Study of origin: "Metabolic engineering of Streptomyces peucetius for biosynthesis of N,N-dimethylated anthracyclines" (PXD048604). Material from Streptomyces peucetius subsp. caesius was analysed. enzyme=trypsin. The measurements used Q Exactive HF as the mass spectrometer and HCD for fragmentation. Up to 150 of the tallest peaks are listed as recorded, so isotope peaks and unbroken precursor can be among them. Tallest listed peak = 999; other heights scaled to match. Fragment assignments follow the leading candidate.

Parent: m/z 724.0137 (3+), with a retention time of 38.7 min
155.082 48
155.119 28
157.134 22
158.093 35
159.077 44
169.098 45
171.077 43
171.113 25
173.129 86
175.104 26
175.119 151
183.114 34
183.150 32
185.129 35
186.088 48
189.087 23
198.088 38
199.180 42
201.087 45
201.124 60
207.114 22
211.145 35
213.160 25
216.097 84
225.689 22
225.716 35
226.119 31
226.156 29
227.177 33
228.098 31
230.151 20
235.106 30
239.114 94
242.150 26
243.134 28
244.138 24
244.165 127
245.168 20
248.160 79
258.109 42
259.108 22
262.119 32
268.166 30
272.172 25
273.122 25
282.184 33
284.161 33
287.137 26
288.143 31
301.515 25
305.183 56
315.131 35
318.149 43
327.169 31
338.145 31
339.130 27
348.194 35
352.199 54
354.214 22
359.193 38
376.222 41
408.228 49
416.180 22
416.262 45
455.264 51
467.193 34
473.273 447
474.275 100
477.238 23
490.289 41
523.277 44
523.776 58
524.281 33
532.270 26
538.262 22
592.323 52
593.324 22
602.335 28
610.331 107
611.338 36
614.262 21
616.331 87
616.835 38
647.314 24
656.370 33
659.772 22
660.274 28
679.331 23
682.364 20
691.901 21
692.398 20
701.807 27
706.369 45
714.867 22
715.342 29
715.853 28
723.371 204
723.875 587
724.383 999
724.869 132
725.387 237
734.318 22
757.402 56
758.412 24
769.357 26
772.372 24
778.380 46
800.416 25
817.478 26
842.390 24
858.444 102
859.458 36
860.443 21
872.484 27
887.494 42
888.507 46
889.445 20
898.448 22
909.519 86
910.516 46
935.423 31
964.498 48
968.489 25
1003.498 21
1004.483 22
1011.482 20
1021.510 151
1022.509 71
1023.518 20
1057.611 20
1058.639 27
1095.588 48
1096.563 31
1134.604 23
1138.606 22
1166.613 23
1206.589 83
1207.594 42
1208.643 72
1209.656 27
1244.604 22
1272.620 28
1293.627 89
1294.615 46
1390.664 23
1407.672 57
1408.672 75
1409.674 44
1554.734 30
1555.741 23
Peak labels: 473.27 is y(5), 1021.51 is y(9), 610.33 is y(6), 858.44 is y(8), 474.28 is y(5) isotope, 1293.63 is y(12), 173.13 is a(2), 216.10 is int TGG, 1206.59 is y(11), 248.16 is y(2), 1408.67 is y(13) isotope, 1022.51 is y(9) isotope, 201.12 is b(2), 1407.67 is y(13), 305.18 is y(3), 757.40 is y(7), 592.32 is y(6)-H2O, 455.26 is y(5)-H2O, 186.09 is int GGA, 1409.67 is y(13) 2nd isotope, 258.11 is int GAE, 1207.59 is y(11) isotope, 376.22 is y(4), 198.09 is int TGG-H2O, 359.19 is b(4), 611.34 is y(6) isotope, 315.13 is int GGAE, 183.11 is b(2)-H2O, 284.16 is b(3)-H2O, 226.12 is int PAG, 327.17 is int PAGT, 1554.73 is y(14), 769.36 is y(14)-NH3 2+, 287.14 is int TGGA, 273.12 is int SGQ, 842.39 is y(15) 2+, 758.41 is y(7) isotope, 647.31 is y(12) 2+, 1555.74 is y(14) isotope, 1004.48 is y(9)-NH3, 593.32 is y(6)-H2O isotope, 1003.50 is y(9)-H2O, 230.15 is y(2)-H2O, 1023.52 is y(9) 2nd isotope
Putative peptide: LSTGGAEFNSGQYTFHPAGTK (0.99)
PTMs: none
Molecular formula: C96H140N26O32
Calculated monoisotopic mass: 2169.0127 Da
Cleavages seen: 15 of 20
Precursor neutral mass: 2169.019 Da
Stretches of unproven order: L1-S2, T3-G4, G5-A6, G11-Q12, T20-K21
Probable second peptide in the scan: THLGEPLPADLGAR (2+), giving 175.12 is y(1), 239.11 is b(2), 352.20 is b(3), 416.26 is y(4), 538.26 is b(5), 909.52 is y(9), 1095.59 is y(11)